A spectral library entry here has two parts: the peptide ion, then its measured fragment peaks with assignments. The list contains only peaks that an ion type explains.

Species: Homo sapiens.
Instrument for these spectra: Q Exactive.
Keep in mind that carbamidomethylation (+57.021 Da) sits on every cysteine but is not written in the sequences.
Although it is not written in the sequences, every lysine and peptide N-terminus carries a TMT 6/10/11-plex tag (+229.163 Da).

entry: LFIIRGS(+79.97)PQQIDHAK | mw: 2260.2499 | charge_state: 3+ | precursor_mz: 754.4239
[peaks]
[101.071,29] = immonium Q; [110.072,120] = immonium H; [112.087,113] = immonium R-NH3; [120.081,163] = immonium F; [209.103,42] = internal-HA; [226.118,95] = internal-PQ; [230.170,999] = intact tag; [292.689,38] = y(3)²⁺; [315.259,128] = a(1); [343.254,196] = b(1)
[354.176,35] = internal-PQQ; [376.275,513] = y(1); [436.799,41] = b(5)²⁺; [447.312,265] = y(2); [490.323,99] = b(2); [499.821,177] = b(7)-H3PO4²⁺; [584.371,451] = y(3); [603.406,108] = b(3); [681.381,28] = y(4)-H2O; [716.491,60] = b(4)
[721.765,77] = p-H3PO4³⁺; [790.461,61] = b(12)-H3PO4²⁺; [812.483,54] = y(5); [998.634,78] = b(7)-H3PO4; [1165.653,81] = y(8)
Conf.: very high

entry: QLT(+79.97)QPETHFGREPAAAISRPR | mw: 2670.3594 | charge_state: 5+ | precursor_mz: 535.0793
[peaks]
[101.072,183] = immonium Q; [102.056,99] = immonium E; [110.072,432] = immonium H; [112.087,83] = immonium R-NH3; [120.081,66] = immonium F; [141.102,62] = internal-PA-CO; [157.109,64] = y(1)-H2O; [158.093,59] = y(1)-NH3; [169.097,65] = internal-PA; [175.119,271] = y(1)
[199.108,230] = internal-PE-CO; [209.093,56] = internal-PE-H2O; [227.103,201] = internal-PE; [230.170,519] = intact tag; [239.114,113] = internal-TH; [272.172,168] = y(2); [330.234,165] = a(1); [357.226,55] = internal-ISR; [358.229,999] = b(1); [443.318,70] = a(2)
[469.781,117] = y(9)²⁺; [471.313,265] = b(2); [498.278,66] = y(4)-NH3; [515.306,78] = y(4); [522.288,60] = y(14)³⁺; [554.351,324] = b(3)-H3PO4; [555.970,112] = y(15)³⁺; [631.335,169] = y(17)³⁺; [632.347,89] = y(12)-NH3²⁺; [682.408,213] = b(4)-H3PO4
[705.885,77] = y(13)-NH3²⁺
Conf.: high